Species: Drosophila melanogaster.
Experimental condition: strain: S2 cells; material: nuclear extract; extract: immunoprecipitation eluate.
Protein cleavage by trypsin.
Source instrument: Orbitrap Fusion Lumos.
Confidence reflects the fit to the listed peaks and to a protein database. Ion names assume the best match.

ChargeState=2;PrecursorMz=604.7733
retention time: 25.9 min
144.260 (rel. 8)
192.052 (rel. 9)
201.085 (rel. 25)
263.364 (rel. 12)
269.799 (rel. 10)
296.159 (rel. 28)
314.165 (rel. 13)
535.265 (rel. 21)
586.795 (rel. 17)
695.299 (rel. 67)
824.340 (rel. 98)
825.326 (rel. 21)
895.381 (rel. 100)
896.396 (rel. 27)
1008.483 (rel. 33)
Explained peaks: 535.265 [y4] | 695.299 [y5 +C[Carbamidomethyl]] | 824.340 [y6 +E] | 895.381 [y7 +A] | 201.085 [b2 +EA] | 314.165 [b3 +L] | 296.159 [b3-H2O]
Candidate peptides:
- EALAEC[Carbamidomethyl]SLC[Carbamidomethyl]R 0.99
Chemical formula: C47H81N15O18S2
Calculated mass: 1207.5325 Da
Precursor mass error: -0.4 ppm
Bond coverage: 5 of 9
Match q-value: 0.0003
From protein: Deformed epidermal autoregulatory factor 1 (Deaf1, Q24180)
Species: Drosophila melanogaster
Neutral mass: 1207.532 Da